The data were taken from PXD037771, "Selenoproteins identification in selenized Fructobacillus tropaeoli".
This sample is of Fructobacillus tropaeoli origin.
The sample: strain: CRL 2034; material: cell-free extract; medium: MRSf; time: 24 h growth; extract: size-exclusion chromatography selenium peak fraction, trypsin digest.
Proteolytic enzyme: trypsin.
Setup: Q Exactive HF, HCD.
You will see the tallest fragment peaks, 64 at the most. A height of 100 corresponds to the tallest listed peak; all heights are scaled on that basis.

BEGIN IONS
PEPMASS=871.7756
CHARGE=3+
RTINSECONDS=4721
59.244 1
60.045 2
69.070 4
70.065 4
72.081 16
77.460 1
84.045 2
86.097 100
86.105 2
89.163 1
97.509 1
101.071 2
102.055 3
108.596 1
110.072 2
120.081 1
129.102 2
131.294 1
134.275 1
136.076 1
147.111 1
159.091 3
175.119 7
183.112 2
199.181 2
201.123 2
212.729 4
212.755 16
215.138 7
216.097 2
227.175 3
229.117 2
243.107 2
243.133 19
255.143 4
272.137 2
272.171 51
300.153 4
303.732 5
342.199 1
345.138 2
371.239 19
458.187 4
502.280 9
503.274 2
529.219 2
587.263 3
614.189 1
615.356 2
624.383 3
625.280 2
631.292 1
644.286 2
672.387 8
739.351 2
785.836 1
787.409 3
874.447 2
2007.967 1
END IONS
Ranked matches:
#1 IESQEGIDNLDAILEVSDGLMVPR (strong)
PTMs: none
Elemental formula: C111H185N29O41S
Theoretical neutral mass: 2612.3003 Da
Intensity explained: 80%
Observed mass: 2612.305 Da
Annotation: immonium S at 60.045, immonium P at 70.065, immonium V at 72.081, immonium E-H2O at 84.045, immonium L/I at 86.097, immonium Q at 101.071, immonium E at 102.055, y1 at 175.119, internal IL-CO at 199.181, internal ID-CO at 201.123, a2 at 215.138, internal SQ at 216.097, internal IL at 227.175, internal ID at 229.117, b2 at 243.133, y2-NH3 at 255.143, y2 at 272.171, internal EGI at 300.153, internal LEV at 342.199, internal ESQ at 345.138, y3 at 371.239, internal DNLD at 458.187, y4 at 502.280, b5 at 587.263, y5 at 615.356, b6 at 644.286, y6 at 672.387, b7-H2O at 739.351, y7 at 787.409, y8 at 874.447